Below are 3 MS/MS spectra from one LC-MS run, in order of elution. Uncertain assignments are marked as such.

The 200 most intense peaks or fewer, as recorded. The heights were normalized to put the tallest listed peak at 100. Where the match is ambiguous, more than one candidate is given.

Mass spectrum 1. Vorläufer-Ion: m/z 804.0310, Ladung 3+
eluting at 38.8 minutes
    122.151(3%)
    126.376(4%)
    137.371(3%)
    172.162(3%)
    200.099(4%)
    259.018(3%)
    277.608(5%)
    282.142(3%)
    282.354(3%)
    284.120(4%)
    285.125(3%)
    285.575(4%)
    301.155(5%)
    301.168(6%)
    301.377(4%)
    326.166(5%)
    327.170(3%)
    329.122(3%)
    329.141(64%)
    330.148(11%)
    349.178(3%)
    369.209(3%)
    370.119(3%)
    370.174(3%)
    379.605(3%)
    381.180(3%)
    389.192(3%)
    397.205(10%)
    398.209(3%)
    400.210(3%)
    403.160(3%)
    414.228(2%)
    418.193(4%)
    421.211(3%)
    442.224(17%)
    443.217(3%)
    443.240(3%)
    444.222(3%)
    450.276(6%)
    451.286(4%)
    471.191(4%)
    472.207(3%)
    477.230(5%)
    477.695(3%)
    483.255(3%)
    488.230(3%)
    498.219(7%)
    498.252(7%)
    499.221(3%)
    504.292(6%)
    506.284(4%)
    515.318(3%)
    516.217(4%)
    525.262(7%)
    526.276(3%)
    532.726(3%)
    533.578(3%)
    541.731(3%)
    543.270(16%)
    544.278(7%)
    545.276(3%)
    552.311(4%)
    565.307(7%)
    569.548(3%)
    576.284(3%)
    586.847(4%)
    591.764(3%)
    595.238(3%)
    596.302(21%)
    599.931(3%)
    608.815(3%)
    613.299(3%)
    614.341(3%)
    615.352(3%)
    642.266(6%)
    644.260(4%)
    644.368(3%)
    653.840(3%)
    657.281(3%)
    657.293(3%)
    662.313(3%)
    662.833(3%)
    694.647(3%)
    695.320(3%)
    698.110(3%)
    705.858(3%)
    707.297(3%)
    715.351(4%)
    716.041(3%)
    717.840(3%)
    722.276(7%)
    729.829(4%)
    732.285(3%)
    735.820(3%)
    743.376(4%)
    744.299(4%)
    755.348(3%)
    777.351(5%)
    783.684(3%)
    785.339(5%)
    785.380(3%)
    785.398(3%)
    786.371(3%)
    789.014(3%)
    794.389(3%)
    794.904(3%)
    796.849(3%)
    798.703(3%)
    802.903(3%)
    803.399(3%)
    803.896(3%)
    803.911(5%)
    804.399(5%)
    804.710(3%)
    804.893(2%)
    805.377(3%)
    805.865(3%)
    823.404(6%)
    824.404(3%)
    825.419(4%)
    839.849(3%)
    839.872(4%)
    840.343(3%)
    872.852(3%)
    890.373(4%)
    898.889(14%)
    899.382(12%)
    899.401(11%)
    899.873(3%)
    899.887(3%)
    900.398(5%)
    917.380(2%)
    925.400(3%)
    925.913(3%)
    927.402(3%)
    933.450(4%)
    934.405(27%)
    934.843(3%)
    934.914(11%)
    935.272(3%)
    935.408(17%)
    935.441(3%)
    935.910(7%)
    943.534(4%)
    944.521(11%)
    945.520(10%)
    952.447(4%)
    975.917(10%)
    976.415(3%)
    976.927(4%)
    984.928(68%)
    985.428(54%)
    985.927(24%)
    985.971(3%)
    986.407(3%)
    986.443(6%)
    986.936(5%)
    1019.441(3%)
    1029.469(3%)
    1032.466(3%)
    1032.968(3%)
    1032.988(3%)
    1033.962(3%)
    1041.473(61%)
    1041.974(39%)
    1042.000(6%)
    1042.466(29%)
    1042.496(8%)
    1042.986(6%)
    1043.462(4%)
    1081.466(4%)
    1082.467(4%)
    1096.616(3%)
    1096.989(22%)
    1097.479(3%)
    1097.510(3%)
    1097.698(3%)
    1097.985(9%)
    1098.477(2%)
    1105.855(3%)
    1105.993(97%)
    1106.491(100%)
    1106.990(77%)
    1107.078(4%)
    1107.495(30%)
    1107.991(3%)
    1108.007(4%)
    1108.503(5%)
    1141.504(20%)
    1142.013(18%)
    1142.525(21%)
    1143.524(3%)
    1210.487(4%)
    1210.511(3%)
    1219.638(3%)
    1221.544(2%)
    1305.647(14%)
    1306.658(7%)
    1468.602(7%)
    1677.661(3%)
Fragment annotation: y18^2 iso1 = 1106.491, y18^2 = 1105.993, y18^2 iso2 = 1106.990, y16^2 = 984.928, b3 = 329.141, y17^2 = 1041.473, y16^2 iso1 = 985.428, y17^2 iso1 = 1041.974, y18^2 iso3 = 1107.495, y15^2 = 934.405, y16^2 iso2 = 985.927, y18-H2O^2 = 1096.989, b6-H2O = 596.302, y19^2 = 1141.504, y19^2 iso1 = 1142.013, b4 = 442.224, y15^2 iso2 = 935.408, b5 = 543.270, y14^2 = 898.889, y15^2 iso1 = 934.914, b3 iso1 = 330.148, y16-H2O^2 = 975.917, y15^2 iso3 = 935.910, y11 = 1468.602, y4 = 565.307, b5-H2O = 525.262, b5 iso1 = 544.278, y3 = 450.276, y6 = 823.404, a3 = 301.155, y8 iso1 = 1082.467, y8 = 1081.466, b8-H2O = 825.419, y14-NH3^2 = 890.373, b2 = 200.099, b7 = 715.351, y7 = 952.447, y8-NH3^2 = 532.726, y9 = 1210.511, y6 iso1 = 824.404, y15-H2O^2 = 925.400, y17^3 = 694.647, y17-H2O^2 = 1032.466, y16-H2O^2 iso1 = 976.415, y13-NH3^2 = 839.849, y17-H2O^2 iso1 = 1032.968, a4 = 414.228
Top hit: (cam)-AAELTATQVEEEEEEEDFRK 90%
Calculated monoisotopic mass: 2409.0820 Da; Mass error: -4.5 ppm

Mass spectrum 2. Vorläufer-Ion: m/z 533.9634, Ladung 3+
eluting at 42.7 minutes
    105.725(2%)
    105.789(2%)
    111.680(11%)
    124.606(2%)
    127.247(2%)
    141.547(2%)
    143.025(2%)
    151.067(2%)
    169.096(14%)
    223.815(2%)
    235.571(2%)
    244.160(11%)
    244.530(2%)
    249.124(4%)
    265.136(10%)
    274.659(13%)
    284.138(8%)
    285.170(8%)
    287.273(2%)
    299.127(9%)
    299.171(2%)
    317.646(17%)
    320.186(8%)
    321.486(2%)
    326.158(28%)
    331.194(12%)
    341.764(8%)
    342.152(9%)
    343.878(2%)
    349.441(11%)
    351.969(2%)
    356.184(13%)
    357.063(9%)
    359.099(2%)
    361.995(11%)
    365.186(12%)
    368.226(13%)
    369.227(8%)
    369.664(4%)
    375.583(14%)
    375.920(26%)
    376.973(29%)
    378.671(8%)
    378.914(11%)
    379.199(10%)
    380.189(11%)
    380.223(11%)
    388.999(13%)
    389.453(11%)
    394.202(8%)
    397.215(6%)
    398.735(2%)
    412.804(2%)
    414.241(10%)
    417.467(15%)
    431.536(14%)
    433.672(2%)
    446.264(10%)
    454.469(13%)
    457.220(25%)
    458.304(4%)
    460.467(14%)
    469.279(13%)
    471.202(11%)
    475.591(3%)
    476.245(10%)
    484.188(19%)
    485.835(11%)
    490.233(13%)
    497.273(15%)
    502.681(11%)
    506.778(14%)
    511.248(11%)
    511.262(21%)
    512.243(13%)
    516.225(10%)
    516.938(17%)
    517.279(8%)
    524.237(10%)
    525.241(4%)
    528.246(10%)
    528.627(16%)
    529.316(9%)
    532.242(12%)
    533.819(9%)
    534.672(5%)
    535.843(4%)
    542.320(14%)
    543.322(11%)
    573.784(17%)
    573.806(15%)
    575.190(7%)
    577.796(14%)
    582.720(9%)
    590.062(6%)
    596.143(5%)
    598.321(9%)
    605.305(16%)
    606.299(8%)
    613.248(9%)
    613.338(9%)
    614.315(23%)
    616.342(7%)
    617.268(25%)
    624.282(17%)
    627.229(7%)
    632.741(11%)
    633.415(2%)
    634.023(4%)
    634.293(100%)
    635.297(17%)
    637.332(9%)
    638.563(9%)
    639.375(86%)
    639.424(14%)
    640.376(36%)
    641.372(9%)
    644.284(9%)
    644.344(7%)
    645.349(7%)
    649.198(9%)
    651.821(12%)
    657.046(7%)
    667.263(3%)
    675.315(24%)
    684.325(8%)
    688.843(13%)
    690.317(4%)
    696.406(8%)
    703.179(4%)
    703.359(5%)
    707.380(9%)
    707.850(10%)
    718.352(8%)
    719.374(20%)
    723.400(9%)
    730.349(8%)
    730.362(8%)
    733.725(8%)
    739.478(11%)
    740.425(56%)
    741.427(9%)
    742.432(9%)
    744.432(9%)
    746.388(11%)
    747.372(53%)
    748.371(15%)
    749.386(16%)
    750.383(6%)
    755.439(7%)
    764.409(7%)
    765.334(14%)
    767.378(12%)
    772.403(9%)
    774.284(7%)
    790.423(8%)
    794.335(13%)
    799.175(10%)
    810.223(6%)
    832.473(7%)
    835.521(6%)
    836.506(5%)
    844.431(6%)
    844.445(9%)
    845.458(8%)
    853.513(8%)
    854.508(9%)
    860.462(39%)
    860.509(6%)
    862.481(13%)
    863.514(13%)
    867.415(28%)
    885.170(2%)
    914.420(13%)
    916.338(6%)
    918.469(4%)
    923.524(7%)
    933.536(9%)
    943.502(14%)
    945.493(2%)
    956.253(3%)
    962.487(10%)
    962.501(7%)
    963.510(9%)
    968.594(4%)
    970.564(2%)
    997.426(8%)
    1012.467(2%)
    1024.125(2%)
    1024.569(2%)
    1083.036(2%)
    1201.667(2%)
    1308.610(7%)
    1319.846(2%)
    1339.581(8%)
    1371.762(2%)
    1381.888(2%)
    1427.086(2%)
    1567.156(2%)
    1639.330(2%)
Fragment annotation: b4 = 634.293, y6 = 639.375, y7 = 740.425, b5 = 747.372, b6 = 860.462, y6 iso1 = 640.376, b4-NH3 = 617.268, a5 = 719.374, b4^2 = 317.646, b4 iso1 = 635.297, b5 iso1 = 748.371, b9-H2O^2 = 577.796, b7-H2O = 943.502, y5 = 542.320, b5-H2O^2 = 365.186, y2 = 244.160, y7-NH3 = 723.400, y7 iso1 = 741.427, y6^2 = 320.186, y8 = 853.513, b5-NH3 = 730.349, internal NAI = 299.171
Top hit: (cam)-QRYEILTPNAIPK 40%

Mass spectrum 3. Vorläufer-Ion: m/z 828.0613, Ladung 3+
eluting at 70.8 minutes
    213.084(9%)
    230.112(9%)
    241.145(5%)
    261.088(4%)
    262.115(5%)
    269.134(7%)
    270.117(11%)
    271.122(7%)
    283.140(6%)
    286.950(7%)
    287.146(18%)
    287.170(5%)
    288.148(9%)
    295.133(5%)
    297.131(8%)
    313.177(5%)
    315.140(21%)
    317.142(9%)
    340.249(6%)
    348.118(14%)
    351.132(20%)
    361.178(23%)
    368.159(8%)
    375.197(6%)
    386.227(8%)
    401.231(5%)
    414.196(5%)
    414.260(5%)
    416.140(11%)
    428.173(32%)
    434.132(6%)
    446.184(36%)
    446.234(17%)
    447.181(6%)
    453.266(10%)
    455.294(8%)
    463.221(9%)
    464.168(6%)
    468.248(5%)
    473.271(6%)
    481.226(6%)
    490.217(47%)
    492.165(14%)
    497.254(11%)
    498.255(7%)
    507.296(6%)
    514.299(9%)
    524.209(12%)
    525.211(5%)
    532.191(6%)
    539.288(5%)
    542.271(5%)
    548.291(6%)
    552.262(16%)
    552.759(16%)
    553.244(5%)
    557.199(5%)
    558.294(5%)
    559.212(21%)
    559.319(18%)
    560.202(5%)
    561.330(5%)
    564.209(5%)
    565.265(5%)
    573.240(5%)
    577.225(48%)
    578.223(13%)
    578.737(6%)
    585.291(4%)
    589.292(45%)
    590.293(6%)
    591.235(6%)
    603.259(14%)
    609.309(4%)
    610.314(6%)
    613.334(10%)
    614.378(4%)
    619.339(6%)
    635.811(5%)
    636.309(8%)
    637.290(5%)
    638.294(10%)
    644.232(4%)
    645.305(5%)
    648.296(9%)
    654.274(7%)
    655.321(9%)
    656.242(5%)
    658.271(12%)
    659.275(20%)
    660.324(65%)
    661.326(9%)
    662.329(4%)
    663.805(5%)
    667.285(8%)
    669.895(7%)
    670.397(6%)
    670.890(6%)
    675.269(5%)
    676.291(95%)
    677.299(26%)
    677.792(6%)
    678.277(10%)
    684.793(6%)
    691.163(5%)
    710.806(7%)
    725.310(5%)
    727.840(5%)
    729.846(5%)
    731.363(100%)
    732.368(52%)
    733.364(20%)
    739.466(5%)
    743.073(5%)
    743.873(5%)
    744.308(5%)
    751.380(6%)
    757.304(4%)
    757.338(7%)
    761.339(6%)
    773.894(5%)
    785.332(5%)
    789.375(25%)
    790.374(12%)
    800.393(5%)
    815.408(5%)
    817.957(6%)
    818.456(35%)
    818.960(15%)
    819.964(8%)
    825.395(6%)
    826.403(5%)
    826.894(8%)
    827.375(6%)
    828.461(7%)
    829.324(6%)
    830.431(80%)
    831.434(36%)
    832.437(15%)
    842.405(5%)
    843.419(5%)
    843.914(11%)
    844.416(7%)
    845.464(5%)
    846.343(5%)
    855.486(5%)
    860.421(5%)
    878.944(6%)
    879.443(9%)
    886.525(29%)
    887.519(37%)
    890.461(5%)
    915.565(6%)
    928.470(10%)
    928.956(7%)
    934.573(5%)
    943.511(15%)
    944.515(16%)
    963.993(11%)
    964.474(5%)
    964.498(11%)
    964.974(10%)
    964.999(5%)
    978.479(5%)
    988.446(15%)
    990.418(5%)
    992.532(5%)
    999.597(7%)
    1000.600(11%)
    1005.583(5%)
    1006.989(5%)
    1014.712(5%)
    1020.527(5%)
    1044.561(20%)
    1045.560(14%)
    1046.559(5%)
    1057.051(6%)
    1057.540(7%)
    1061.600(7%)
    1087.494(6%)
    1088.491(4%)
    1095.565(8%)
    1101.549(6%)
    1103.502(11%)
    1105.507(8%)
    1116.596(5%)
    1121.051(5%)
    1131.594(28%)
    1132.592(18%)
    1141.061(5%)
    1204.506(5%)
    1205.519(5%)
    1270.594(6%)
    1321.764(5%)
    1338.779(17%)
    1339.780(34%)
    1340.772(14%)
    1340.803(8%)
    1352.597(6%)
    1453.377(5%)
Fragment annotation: y7 = 731.363, b6 = 676.291, y8 = 830.431, y6 = 660.324, y7 iso1 = 732.368, b5 = 577.225, y4 = 490.217, y5 = 589.292, b4 = 446.184, y8 iso1 = 831.434, b4-H2O = 428.173, y11 = 1131.594, b6 iso1 = 677.299, b7 = 789.375, y3 = 361.178, b5-H2O = 559.212, y10 = 1044.561, y11 iso1 = 1132.592, y9 iso1 = 944.515, y9 = 943.511, y8 iso2 = 832.437, internal SEM = 348.118, y10 iso1 = 1045.560, b5 iso1 = 578.223, b7 iso1 = 790.374, internal ADDN = 416.140, b2 = 230.112, y6 iso1 = 661.326, b3 = 317.142, a6 = 648.296, y5 iso1 = 590.293, b8 = 860.421, internal NF = 262.115, b8-H2O = 842.405, b11 = 1204.506, b11 iso1 = 1205.519, y10 iso2 = 1046.559, internal EM = 261.088, y6 iso2 = 662.329
Top hit: (cam)-TASEMVLADDNFSTIVAAVEEGR 75%

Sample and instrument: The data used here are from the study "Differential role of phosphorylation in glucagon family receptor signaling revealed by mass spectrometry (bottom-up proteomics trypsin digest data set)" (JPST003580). Biological source: Homo sapiens. Protease: trypsin.